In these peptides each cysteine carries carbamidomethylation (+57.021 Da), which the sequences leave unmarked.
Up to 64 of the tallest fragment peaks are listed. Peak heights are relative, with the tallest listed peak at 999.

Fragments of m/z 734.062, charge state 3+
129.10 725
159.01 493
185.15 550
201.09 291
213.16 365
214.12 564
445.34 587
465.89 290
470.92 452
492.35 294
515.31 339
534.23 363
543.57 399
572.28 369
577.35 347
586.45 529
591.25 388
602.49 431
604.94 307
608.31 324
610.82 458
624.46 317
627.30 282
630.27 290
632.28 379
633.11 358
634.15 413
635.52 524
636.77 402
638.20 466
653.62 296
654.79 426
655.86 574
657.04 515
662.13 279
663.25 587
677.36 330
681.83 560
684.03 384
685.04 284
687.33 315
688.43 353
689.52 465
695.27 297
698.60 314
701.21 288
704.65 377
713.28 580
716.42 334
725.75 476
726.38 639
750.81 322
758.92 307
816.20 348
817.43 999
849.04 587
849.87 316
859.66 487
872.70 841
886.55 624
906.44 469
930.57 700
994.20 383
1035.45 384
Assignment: VNSQSGKGGVAWVIEQDKGLK
Reliability: secure
Mods: none
Chemical formula: C96H158N28O31
Explained intensity: 30%
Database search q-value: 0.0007
Order not fixed by the main ion series: V1-N2, S3-Q4, S5-K7, G8-A11, Q16-D17, K18-K21
Fragment annotation:
y_7	817.43
y_1-H2O	129.10
y_8	930.57
y_17++	886.55
y_4	445.34
y_19+++	663.25
b_2	214.12
b_12++	586.45
Imm-W	159.01
y_19++	994.20
y_6	688.43
y_10++	608.31
y_14++	750.81
y_20-H2O+++	695.27
y_8++	465.89
b_7 or y_20+++	701.21
b_13-NH3++ or b_13-H2O++	627.30

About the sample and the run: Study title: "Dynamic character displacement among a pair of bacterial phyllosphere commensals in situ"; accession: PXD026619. The study covers Rhizobium sp. Leaf68 and Sphingomonas sp. Leaf257. Proteins were proteolysed with trypsin. Acquired on Orbitrap Fusion with HCD. Fragments were measured at unit resolution, so match them within 0.5 m/z.